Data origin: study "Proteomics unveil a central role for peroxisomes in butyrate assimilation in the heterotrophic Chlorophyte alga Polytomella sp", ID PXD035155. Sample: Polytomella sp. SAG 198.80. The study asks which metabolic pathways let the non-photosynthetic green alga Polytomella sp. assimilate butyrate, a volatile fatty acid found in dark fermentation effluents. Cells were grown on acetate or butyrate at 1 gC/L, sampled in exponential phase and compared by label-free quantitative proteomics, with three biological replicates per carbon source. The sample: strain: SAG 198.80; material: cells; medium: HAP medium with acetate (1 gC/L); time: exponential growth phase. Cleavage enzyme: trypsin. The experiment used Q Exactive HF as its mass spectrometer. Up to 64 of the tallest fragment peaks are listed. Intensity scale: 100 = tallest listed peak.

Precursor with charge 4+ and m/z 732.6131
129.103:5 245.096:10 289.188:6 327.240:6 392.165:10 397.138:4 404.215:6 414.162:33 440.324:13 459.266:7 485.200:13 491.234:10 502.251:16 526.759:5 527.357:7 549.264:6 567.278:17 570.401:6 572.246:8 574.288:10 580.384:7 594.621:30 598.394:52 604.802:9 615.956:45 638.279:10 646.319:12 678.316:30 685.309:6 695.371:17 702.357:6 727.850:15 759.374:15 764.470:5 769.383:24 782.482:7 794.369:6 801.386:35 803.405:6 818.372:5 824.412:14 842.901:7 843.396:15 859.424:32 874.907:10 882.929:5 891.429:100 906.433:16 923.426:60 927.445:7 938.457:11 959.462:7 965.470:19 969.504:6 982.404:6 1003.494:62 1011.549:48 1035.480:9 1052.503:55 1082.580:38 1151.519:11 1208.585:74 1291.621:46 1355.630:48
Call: KVVISAPSNDAPM[+15.9949]FVM[+15.9949]GVNNEKYDAAK
Probability correct: 0.99
Modified residues: oxidation on M13 and oxidation on M16; Calculated mass: 2926.4205 Da; Error: +1.0 ppm; Intensity explained: 72%; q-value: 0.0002; Precursor neutral mass: 2926.423 Da
Labelled peaks: y(3) (289.188), y(4) (404.215), y(5) (567.278), y(6) (695.371), y(7) (824.412), y(8) (938.457), y(9) (1052.503), y(9)++ (526.759), y(11) (1208.585), y(11)++ (604.802), y(12) (1355.630), y(12)++ (678.316), y(13)++ (727.850), y(14)++ (801.386), y(15)++ (874.907), y(16)++ (923.426), y(16)+++ (615.956), b(3) (327.240), b(4) (440.324), b(5) (527.357), b(6) (598.394), b(8) (782.482), b(10) (1011.549), b(11) (1082.580), y(1)-H2O (129.103), y(5)-H2O (549.264), y(9)-NH3 (1035.480), y(12)-CH4SO++ (646.319), y(14)-CH4SO++ (769.383), y(15)-CH4SO++ (842.901), y(16)-CH4SO++ (891.429), b(6)-H2O (580.384), b(8)-H2O (764.470), a(6) (570.401), internal PM[+15.9949] (245.096), internal PM[+15.9949]F (392.165), internal PSND (414.162), internal PSNDA (485.200), internal PM[+15.9949]FV (491.234), y(15)-CH4SO++ iso1 (843.396)